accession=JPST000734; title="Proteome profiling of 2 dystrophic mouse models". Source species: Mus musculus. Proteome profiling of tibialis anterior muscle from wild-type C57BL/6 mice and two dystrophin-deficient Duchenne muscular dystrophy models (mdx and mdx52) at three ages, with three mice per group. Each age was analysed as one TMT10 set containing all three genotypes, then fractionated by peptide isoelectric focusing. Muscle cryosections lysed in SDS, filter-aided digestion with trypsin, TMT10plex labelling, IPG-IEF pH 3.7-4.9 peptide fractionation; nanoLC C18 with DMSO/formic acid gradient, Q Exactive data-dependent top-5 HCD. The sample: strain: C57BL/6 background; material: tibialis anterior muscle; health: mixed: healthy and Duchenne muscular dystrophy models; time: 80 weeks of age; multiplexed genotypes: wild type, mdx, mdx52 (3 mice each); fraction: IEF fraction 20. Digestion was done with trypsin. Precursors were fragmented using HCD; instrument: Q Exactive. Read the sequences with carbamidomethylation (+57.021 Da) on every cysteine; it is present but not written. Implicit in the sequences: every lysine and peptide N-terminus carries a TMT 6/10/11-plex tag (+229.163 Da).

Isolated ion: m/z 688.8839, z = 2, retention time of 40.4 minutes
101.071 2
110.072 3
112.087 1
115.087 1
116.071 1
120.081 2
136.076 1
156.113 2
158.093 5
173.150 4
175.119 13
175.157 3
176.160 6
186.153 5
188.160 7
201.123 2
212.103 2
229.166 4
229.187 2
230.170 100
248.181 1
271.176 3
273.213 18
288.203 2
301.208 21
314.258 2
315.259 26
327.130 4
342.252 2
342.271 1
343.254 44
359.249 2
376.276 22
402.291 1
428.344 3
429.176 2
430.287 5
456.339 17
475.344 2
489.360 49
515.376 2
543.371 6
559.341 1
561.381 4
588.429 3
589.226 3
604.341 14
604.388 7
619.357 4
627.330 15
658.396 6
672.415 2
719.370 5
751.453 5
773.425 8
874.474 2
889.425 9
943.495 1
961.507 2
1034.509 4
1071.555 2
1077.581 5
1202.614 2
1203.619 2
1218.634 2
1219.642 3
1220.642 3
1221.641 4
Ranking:
#1 LSIDDTSQIR - 0.99
Molecular formula: C55[13C]4H102N15[15N]O21 | Precursor mass error: +1.6 ppm | Intensity explained: 49% | Bond coverage: 9 of 9 | From protein: Titin (Ttn, A2ASS6) | Residues: 13779-13788 | Species: Mus musculus | Precursor neutral mass: 1375.753 Da
Fragment annotation: 101.071 imm. Q, 112.087 imm. R-17, 158.093 y1-17, 175.119 y1, 230.170 whole tag, 271.176 y2-17, 288.203 y2, 315.259 a1, 343.254 b1, 402.291 a2, 430.287 b2, 515.376 a3, 543.371 b3, 604.341 y5, 658.396 b4, 719.370 y6, 773.425 b5, 874.474 b6, 943.495 b7-18, 961.507 b7, 1034.509 y9, 1071.555 b8-18